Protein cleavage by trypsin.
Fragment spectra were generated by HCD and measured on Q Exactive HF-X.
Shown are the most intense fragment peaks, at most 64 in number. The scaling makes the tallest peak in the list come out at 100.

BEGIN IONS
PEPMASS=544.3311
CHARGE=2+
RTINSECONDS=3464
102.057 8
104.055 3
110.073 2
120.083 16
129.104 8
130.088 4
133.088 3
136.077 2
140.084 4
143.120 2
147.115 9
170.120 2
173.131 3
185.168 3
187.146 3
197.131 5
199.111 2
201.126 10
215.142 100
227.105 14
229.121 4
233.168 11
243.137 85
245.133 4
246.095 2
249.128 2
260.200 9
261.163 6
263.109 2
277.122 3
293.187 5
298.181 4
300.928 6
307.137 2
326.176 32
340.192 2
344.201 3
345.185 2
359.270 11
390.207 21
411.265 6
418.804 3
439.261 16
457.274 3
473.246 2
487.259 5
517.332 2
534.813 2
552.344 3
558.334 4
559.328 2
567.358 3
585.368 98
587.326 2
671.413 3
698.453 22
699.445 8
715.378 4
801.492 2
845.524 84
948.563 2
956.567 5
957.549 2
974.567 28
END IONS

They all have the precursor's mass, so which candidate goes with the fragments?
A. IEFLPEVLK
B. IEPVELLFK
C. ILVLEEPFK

Candidate A. Totals of matched b and y ions: 10 for A, 6 for B and 2 for C.

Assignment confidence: 0.99
Peak annotations:
215.142,a2
585.368,y5
243.137,b2
845.524,y7
326.176,int(PEV)
974.567,y8
698.453,y6
390.207,b3
120.083,immonium F
439.261,int(LPEV)
227.105,int(PE)
359.270,y3
233.168,int(FL-CO)
201.126,int(EV-CO)
147.115,y1
260.200,y2
129.104,y1-H2O
102.057,immonium E
261.163,int(FL)
293.187,y5²⁺
487.259,int(EFLP)
130.088,y1-NH3
229.121,int(EV)
277.122,int(EF)
567.358,y5-H2O
249.128,int(EF-CO)
957.549,y8-NH3
340.192,int(LPE)
199.111,int(PE-CO)